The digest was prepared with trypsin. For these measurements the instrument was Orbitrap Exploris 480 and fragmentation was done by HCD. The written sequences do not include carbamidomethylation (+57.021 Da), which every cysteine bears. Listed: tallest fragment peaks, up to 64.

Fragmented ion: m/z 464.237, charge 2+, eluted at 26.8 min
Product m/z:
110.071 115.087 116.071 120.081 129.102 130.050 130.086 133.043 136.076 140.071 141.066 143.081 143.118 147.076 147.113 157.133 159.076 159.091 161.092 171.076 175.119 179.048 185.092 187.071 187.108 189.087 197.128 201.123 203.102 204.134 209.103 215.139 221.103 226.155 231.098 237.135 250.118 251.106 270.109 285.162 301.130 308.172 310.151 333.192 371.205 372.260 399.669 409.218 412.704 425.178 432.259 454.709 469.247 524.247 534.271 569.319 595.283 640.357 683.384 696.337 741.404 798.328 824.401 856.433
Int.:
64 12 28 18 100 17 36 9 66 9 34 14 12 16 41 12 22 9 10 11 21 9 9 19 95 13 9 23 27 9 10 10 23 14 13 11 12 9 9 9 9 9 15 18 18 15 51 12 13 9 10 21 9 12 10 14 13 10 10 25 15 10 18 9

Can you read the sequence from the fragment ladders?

The neutral mass calculated from the precursor m/z 464.237 and charge 2+ is 926.459 Da.

y ions read from the C-terminal end; the starting point is water plus a proton (19.018):
y1 147.113: +128.095 = K
y2 333.192: +186.079 = W
y3 432.259: +99.067 = V
y4 569.319: +137.060 = H
y5 640.357: +71.038 = A
y6 741.404: +101.047 = T
y7 856.433: +115.029 = D
From the last y ion to the intact peptide (MH+): 71.03 = A

Reading from the N-terminal end, the b series starts at a proton (1.007):
b ion 187.071: +186.064 = maybe W, or A + D, or E + G; order not shown
b ion 595.283: +408.212 = residues left unassigned
The whole peptide (MH+ - H2O) lies 314.17 above the last b ion, matching maybe K + W; order not shown

Matched peptide: ADTAHVWK. Calculated mass: 926.461 Da.

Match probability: 99%
Ion assignments: [(110.071, "Imm-H"), (129.102, "y1-18"), (130.086, "y1-17"), (147.113, "y1"), (159.076, "a2"), (159.091, "Imm-W"), (187.071, "b2"), (270.109, "b3-18"), (285.162, "y4(2+)"), (308.172, "AHV internal"), (310.151, "TAH internal"), (333.192, "y2"), (371.205, "y6(2+)"), (409.218, "TAHV internal"), (425.178, "DTAH internal"), (432.259, "y3"), (569.319, "y4"), (595.283, "b6"), (640.357, "y5"), (741.404, "y6"), (856.433, "y7")]